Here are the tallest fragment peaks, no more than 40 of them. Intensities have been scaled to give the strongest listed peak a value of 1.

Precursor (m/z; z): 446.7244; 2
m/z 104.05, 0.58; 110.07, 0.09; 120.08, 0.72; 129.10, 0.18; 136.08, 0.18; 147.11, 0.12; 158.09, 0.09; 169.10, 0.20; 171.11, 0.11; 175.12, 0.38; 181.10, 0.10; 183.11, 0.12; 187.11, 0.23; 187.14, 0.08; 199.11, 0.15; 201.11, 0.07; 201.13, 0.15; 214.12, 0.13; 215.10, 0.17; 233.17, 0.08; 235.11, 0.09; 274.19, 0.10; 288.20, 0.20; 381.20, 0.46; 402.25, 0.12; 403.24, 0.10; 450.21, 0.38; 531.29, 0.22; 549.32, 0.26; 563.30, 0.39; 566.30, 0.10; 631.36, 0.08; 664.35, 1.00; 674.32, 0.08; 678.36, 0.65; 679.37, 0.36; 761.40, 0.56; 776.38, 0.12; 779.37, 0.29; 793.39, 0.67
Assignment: MPTISGMR [secure]
Modifications: none; Calculated monoisotopic mass: 891.4306 Da; Precursor error: +4.0 ppm; Intensity explained: 38%; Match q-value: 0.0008; Order not fixed by the main ion series: S5-M7
Fragment ions: 104.05: immonium M; 158.09: y1-NH3; 175.12: y1; 201.11: a2; 381.20: y7(2+); 450.21: y4; 563.30: y5; 664.35: y6; 761.40: y7

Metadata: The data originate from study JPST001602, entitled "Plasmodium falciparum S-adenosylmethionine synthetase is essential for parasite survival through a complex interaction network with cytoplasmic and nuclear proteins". Recorded for this sample: organism: Plasmodium falciparum; strain: NF54; extract: streptavidin pull-down of biotinylated proteins; method: nanoLC-MS/MS Orbitrap Exploris 480 DDA positive mode. The digesting enzyme was trypsin. The experiment used HCD for fragmentation.